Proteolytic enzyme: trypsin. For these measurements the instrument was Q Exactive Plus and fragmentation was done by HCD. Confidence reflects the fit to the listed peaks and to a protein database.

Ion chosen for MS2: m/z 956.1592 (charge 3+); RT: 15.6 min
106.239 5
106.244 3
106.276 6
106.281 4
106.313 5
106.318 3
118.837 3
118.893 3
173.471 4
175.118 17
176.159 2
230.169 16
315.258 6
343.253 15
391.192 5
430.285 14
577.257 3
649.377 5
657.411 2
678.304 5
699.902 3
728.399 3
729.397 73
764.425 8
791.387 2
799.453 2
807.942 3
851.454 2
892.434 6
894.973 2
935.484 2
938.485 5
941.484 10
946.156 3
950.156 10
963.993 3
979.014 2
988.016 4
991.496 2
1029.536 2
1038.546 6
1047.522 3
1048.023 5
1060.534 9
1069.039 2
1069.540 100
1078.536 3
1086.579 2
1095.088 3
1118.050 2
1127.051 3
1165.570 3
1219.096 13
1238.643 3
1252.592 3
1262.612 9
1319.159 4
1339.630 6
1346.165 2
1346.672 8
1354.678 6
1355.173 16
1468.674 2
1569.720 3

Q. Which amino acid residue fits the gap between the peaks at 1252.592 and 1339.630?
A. Between the peaks lies a gap of 87.038, matching serine (S), for which the residue mass is 87.032.

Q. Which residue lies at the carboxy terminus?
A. It is arginine (R).

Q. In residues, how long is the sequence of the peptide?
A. Peptide length = 23 residues.

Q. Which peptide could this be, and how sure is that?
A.
* (tmt)-LSPSDPNK(tmt)TESSSSVTITGETDR: 0.99

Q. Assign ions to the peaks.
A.
| m/z | ion |
|---|---|
| 175.12 | y1+ |
| 230.17 | tag ion |
| 315.26 | a1+ |
| 343.25 | b1+ |
| 391.19 | y3+ |
| 430.29 | b2+ |
| 577.26 | y5+ |
| 649.38 | b8++ |
| 678.30 | y6+ |
| 699.90 | b9++ |
| 729.40 | b5+ |
| 764.43 | b10++ |
| 791.39 | y7+ |
| 799.45 | int. PNK(tmt)TE |
| 807.94 | b11++ |
| 851.45 | b12++ |
| 892.43 | y8+ |
| 894.97 | b13++ |
| 938.49 | b14++ |
| 950.16 | parent-H2O+++ |
| 963.99 | y16++ |
| 979.01 | b15-H2O++ |
| 988.02 | b15++ |
| 991.50 | y9+ |
| 1029.54 | b16-H2O++ |
| 1038.55 | b16++ |
| 1060.53 | y10-H2O+ |
| 1069.54 | y18++ |
| 1078.54 | y10+ |
| 1086.58 | b17-NH3++ |
| 1095.09 | b17++ |
| 1118.05 | y19-H2O++ |
| 1127.05 | y19++ |
| 1165.57 | y11+ |
| 1219.10 | y21++ |
| 1238.64 | b20++ |
| 1252.59 | y12+ |
| 1262.61 | y22++ |
| 1339.63 | y13+ |
| 1346.67 | b22++ |
| 1468.67 | y14+ |
| 1569.72 | y15+ |

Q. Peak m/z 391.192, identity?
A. m/z 391.192 is identified as y3+, representing the last 3 residues (TDR), charge 1+.

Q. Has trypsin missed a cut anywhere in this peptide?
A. The peptide has 1, after K8.

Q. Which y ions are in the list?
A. y1, y3, y5, y6, y7, y8, y9, y10, y11, y12, y13, y14, y15, y16, y18, y19, y21 and y22.